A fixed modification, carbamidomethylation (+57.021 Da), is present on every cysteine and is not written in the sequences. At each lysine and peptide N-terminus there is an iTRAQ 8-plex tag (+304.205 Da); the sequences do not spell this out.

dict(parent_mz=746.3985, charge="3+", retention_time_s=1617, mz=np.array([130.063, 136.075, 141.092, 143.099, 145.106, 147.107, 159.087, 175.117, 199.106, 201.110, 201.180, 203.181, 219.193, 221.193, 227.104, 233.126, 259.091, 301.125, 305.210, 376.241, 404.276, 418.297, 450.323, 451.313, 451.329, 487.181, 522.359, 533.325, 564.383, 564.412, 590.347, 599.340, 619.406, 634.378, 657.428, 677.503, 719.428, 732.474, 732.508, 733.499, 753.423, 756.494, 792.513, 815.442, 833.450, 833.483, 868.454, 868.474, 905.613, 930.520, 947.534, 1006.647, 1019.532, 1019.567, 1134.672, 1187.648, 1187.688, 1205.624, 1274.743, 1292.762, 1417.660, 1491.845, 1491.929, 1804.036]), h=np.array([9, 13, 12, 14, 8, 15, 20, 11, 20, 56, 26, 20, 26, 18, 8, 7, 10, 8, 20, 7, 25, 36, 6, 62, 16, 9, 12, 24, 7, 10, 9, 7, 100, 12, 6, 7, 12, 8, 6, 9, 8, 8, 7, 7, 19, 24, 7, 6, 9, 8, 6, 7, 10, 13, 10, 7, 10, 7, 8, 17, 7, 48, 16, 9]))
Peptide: LN[Deamidated]SVNWGEGGNALPAK as its M+1 isotope [50%]; or LN[Deamidated]SVNWGEGGN[Deamidated]ALPAK [40%]
A deamidated peptide is hard to tell from a heavier isotope of the unmodified one.
Annotation (first sequence):
418.30,b1
451.31,y1
522.36,y2
533.33,b2
619.41,y3
719.43,b4
815.44,b5-H2O
833.48,b5
1019.53,b6
1205.62,b8

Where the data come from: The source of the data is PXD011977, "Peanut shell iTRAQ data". Organism of origin: Arachis hypogaea. Proteomic identification and quantitation of peanut shells under different treatment conditions. Samples were iTRAQ-labelled, pooled into two multiplexed sets, and each set was separated into high-pH reversed-phase fractions analysed by LC-MS/MS. Experimental condition: run type: fraction series; material: shell; extract: high-pH reversed-phase peptide fraction; itraq channels: mixed treatment conditions. The peptides come from proteins digested with trypsin. Data acquired on TripleTOF 5600.